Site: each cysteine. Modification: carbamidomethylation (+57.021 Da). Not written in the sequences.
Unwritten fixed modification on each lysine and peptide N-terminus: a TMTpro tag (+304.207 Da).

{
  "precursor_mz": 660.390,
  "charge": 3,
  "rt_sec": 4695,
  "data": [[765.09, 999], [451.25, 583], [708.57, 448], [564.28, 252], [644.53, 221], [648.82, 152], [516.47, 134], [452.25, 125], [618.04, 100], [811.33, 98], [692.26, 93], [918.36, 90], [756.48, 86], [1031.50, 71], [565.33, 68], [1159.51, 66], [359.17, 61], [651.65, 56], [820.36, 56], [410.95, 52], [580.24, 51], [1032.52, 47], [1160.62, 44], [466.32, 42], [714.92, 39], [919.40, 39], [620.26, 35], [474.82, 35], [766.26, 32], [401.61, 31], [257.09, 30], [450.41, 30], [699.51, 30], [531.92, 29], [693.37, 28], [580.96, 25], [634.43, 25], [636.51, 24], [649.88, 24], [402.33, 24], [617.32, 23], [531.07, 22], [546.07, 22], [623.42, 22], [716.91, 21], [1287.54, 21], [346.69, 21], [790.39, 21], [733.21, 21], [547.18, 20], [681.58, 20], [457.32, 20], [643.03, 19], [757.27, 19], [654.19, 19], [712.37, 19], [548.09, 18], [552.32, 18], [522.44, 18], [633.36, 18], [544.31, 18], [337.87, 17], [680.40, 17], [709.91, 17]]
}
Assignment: WELGQLQQQLK
Estimated probability: 0.99
Molecular formula: C78[13C]14H149N19[15N]4O24 | Intensity explained: 72% | Bond coverage: 9 of 10 | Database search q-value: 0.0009 | Source protein: Unconventional myosin-XVIIIb (MYO18B, Q8IUG5) | Measured neutral mass: 1978.148 Da | Order taken from the database: W1-E2
Peak labels:
y_1: 451.25
y_2: 564.28
y_3: 692.26
y_3^2: 346.69
y_4: 820.36
y_5^2: 474.82
b_2: 620.26
b_3: 733.21
b_4: 790.39
b_5: 918.36
b_6: 1031.50
b_6^2: 516.47
b_7: 1159.51
b_7^2: 580.24
b_8: 1287.54
b_8^2: 644.53
b_9^2: 708.57
b_10^2: 765.09
y_1 13C: 452.25
y_2 13C: 565.33
y_3 13C: 693.37
b_5 13C: 919.40
b_6 13C: 1032.52
b_7 13C: 1160.62

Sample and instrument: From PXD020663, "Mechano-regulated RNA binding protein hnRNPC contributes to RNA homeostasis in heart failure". This one is from Homo sapiens. The peptides result from digestion with trypsin. Fragmentation: CID; instrument: Orbitrap Fusion Lumos. MS2 resolution: low (0.5 m/z tolerance).